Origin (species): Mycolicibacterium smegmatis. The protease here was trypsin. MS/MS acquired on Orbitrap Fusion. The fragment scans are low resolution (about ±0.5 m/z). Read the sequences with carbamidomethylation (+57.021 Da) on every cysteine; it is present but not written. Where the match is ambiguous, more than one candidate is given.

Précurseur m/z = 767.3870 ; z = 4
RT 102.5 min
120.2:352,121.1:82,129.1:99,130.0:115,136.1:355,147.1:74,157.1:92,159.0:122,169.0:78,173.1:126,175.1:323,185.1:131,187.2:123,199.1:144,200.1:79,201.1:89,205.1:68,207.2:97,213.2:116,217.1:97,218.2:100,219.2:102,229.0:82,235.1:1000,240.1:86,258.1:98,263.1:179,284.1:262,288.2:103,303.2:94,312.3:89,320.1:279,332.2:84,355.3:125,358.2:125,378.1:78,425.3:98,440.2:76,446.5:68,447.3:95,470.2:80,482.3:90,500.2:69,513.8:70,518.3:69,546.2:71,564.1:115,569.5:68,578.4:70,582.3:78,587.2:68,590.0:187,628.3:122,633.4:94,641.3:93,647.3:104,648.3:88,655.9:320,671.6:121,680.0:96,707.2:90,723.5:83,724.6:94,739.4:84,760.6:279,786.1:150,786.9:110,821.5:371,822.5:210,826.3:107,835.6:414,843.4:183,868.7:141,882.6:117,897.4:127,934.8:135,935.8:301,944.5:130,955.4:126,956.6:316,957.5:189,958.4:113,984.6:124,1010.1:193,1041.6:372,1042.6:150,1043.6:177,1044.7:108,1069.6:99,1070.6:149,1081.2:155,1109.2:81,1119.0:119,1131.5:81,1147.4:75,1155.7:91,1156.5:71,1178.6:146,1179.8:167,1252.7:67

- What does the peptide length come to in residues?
  Its length is 25 residues.

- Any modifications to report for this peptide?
  No, none.

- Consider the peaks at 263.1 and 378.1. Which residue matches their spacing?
  The residue matching the gap of 115.0 is aspartate (D), residue mass 115.0.

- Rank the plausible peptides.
  DFDSVFTTDRPIIFAYHGYPWLIHR (confidence 0.99)

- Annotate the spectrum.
  * 120.2 = immonium F
* 136.1 = immonium Y
* 159.0 = immonium W
* 175.1 = y1
* 235.1 = a2
* 263.1 = b2
* 312.3 = y2
* 378.1 = b3
* 425.3 = y3
* 546.2 = b5-H2O
* 564.1 = b5
* 590.0 = y9^2
* 641.3 = b11^2
* 671.6 = y10^2
* 724.6 = y5
* 821.5 = y6
* 822.5 = y6+i
* 935.8 = y23^3
* 984.6 = y7
* 1041.6 = y8
* 1042.6 = y8+i
* 1178.6 = y9 or y19^2

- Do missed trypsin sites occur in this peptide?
  No.

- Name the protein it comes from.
  Probable phosphoketolase (MSMEI_3526, I7GBR0), residues 676 to 700.